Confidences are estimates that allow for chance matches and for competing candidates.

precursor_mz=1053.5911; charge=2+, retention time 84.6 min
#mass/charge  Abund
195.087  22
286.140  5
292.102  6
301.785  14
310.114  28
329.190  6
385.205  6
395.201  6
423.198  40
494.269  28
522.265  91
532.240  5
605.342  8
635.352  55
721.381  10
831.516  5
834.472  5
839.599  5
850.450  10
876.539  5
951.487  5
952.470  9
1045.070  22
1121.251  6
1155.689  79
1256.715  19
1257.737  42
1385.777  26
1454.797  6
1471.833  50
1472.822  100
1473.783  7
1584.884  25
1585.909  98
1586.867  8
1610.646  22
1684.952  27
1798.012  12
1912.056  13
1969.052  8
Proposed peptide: HGDLVISQTPNILLYLGPR (confident)
Molecular formula: C96H156N26O27
Calculated mass: 2105.1633 Da
Backbone bonds with an ion: 10 of 18
Precursor neutral mass: 2105.168 Da
Peak annotations: 522.265 b5; 1155.689 y10; 635.352 b6; 1471.833 y13; 423.198 b4; 310.114 b3; 494.269 a5; 1584.884 y14; 1045.070 p-NH3++; 195.087 b2; 1256.715 y11; 1912.056 y17; 850.450 b8; 605.342 y5; 329.190 y3; 385.205 GDLV internal; 1454.797 y13-NH3; 292.102 b3-H2O; 395.201 a4; 831.516 y7; 286.140 GDL internal; 951.487 b9

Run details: Species of origin: Sordaria macrospora. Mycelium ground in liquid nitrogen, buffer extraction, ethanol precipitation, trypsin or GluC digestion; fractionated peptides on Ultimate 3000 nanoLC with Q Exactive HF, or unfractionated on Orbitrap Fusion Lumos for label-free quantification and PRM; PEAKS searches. Experimental condition: strain: R19027 (wild type); genotype: wild type; genome: PRJNA391581; material: mycelium; time: 7 days; medium: BMM liquid medium; method: trypsin digestion, pH 8. Digestion enzyme: trypsin.